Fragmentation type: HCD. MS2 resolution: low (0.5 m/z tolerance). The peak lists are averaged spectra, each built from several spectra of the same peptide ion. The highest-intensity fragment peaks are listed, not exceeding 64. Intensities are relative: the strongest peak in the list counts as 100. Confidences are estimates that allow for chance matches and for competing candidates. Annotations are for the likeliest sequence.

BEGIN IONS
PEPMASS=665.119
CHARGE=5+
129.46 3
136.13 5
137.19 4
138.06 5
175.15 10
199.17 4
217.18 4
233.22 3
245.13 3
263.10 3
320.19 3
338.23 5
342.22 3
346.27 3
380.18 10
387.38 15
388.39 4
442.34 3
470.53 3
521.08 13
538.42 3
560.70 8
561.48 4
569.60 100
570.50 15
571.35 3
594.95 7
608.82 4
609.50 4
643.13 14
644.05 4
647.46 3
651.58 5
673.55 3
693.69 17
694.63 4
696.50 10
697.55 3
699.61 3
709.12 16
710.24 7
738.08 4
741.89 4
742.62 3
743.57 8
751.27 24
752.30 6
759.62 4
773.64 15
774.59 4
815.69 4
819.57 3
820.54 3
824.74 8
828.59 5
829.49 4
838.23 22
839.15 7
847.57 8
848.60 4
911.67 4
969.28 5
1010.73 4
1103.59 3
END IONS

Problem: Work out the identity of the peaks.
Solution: y_1 175.15, y_3 387.38, y_6 696.50, y_9++ 521.08, y_10++ 569.60, y_11++ 643.13, y_12++ 693.69, y_13++ 751.27, b_3 338.23, b_5 538.42, b_8 847.57, b_13++ 709.12, b_14++ 773.64, b_15++ 838.23, y_3 13C 388.39, y_6 13C 697.55, b_8 13C 848.60

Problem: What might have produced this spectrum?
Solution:
#1 LSHAETAHPDELDEEFDTFPTSRPPDLVR (confidence 0.99)

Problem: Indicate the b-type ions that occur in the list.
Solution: b3, b5, b8, b13, b14 and b15.

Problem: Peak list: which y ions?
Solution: y1, y3, y6, y9, y10, y11, y12 and y13.

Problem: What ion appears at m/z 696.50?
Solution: That's y_6 at m/z 696.50, in other words the last 6 residues (PPDLVR), charge 1+.

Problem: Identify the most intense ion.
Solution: m/z 569.60: y_10++, the last 10 residues (PTSRPPDLVR), charge 2+.